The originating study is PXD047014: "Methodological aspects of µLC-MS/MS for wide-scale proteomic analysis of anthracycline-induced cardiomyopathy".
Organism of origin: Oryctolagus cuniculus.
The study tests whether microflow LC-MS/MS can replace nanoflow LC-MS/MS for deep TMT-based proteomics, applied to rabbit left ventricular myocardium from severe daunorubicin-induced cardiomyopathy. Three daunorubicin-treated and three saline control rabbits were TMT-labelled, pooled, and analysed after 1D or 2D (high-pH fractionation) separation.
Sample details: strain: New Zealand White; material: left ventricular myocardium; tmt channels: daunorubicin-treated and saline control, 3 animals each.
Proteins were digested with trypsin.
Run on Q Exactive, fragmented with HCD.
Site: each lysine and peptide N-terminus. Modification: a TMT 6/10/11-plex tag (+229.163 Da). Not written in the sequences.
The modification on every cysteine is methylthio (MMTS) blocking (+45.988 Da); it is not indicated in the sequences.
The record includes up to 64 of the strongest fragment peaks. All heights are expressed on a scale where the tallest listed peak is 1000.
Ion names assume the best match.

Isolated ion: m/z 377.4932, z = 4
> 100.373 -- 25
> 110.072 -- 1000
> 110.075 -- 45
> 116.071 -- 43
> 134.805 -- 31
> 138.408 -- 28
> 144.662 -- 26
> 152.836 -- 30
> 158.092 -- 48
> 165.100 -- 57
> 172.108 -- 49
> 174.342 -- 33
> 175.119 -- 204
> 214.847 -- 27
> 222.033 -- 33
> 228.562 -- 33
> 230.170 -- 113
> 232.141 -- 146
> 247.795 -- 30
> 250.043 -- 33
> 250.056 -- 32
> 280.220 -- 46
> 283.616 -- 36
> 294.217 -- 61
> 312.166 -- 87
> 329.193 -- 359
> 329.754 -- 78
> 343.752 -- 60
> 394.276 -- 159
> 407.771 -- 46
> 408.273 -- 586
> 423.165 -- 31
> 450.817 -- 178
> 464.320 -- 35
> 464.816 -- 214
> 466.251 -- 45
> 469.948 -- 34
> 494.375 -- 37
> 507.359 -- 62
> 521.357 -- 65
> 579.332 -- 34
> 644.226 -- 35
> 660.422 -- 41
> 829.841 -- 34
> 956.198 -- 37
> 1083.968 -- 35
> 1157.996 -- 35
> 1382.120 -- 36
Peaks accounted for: 175.119 = y1, 232.141 = y2, 329.193 = y3, 165.100 = y3++, 466.251 = y4, 579.332 = y5, 294.217 = b1++, 343.752 = b2++, 408.273 = b3++, 464.816 = b4++, 521.357 = b5++, 158.092 = y1-NH3, 312.166 = y3-NH3, 110.072 = H immonium, 230.170 = tag ion
First choice: KVEILHPGR
Confidence: 99%
Formula: C63[13C]8H121N17[15N]2O16 | Calculated mass: 1505.9448 Da | Mass error: -0.7 ppm | Explained intensity: 67% | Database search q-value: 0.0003 | Protein match: Complement component C6 (C6, A0A5F9DR45) | Protein positions: 895-903 | Measured neutral mass: 1505.944 Da